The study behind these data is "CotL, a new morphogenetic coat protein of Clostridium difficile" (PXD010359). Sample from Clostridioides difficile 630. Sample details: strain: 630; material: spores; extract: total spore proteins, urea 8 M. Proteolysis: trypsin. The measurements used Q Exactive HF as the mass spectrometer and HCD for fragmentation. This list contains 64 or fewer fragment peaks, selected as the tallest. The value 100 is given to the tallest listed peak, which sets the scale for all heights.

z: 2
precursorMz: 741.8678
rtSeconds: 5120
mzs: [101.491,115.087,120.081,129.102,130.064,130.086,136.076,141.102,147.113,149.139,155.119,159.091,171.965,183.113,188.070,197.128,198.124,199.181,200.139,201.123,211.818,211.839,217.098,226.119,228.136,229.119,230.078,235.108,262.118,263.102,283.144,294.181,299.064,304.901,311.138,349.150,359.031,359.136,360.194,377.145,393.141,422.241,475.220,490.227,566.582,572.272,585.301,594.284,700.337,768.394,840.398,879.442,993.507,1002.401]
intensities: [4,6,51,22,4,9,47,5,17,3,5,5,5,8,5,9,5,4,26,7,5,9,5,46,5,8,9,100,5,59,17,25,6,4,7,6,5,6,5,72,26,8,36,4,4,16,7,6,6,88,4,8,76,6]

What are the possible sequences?
DFNIPQPVYDFK 99%

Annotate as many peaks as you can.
[(120.081, "immonium F"), (129.102, "y1-H2O+"), (130.086, "y1-NH3+"), (136.076, "immonium Y"), (147.113, "y1+"), (197.128, "int. PV"), (198.124, "int. PQ-CO"), (200.139, "int. NI-CO"), (226.119, "int. PQ"), (228.136, "int. NI"), (235.108, "a2+"), (262.118, "int. FN"), (263.102, "b2+"), (294.181, "y2+"), (349.150, "a3+"), (359.136, "b3-H2O+"), (360.194, "int. PVY"), (377.145, "b3+"), (422.241, "int. PQPV"), (475.220, "int. PVYD"), (490.227, "b4+"), (572.272, "y4+"), (585.301, "int. PQPVY"), (768.394, "y6+"), (993.507, "y8+")]

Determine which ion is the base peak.
Peak at m/z 235.108, assigned a2+: the first 2 residues (DF), charge 1+, minus CO.

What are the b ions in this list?
b2, b3 and b4.

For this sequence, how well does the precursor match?
A theoretical m/z of 741.8668 puts the error at +1.3 ppm.